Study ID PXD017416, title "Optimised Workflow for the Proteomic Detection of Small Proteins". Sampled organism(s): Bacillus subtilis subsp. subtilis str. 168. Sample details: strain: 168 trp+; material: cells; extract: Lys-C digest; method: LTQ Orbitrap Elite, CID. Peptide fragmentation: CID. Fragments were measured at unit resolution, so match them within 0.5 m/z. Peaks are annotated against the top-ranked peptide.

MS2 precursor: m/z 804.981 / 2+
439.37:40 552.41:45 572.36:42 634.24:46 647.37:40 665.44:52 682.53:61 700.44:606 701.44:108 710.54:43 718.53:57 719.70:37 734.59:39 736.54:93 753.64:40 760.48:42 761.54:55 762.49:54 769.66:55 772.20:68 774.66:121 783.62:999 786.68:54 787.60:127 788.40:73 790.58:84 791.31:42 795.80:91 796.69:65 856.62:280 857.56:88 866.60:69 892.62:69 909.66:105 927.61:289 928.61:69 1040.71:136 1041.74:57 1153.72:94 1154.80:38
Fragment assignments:
mz,ion
700.44,y7
856.62,y9 +GV
927.61,y10 +A
1040.71,y11 +L
1153.72,y12 +L
753.64,b8
909.66,b10 +GV
439.37,b5-NH3
552.41,b6-NH3
665.44,b7-NH3
736.54,b8-NH3
892.62,b10-NH3
701.44,y7+i
857.56,y9+i
928.61,y10+i
1041.74,y11+i
1154.80,y12+i
Candidate: (carb)-GGKGILLAGVPGVSRGK (20%) / GGK(carb)GILLAGVPGVSRGK (15%)
The doubt is over which residue is modified.
Observed mass: 1607.947 Da